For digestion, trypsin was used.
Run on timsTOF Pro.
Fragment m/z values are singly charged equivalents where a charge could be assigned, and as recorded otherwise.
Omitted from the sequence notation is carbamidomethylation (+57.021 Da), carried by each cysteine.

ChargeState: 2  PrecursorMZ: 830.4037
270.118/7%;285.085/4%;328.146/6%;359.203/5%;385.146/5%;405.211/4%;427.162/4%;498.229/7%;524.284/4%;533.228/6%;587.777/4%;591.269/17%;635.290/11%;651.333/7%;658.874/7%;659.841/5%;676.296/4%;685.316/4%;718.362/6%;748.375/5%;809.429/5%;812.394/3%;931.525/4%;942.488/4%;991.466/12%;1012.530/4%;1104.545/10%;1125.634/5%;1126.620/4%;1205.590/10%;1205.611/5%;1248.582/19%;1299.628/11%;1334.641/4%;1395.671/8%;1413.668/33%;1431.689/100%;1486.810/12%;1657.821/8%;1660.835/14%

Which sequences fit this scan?
DLPETLNELHLDHN
Confidence: high, 99%

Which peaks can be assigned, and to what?
270.118 [y2] | 385.146 [y3] | 498.229 [y4] | 635.290 [y5] | 651.333 [b6-H2O] | 748.375 [y6] | 991.466 [y8] | 1104.545 [y9] | 1205.590 [y10] | 1334.641 [y11] | 1413.668 [y12-H2O] | 1431.689 [y12]

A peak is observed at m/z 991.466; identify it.
Peak at m/z 991.466, assigned y8: the last 8 residues (NELHLDHN), charge 1+.

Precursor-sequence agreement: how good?
Referenced to the computed m/z of 830.4023, the error is +1.7 ppm.

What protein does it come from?
Biglycan (BGN, P21810), residues 226 to 239.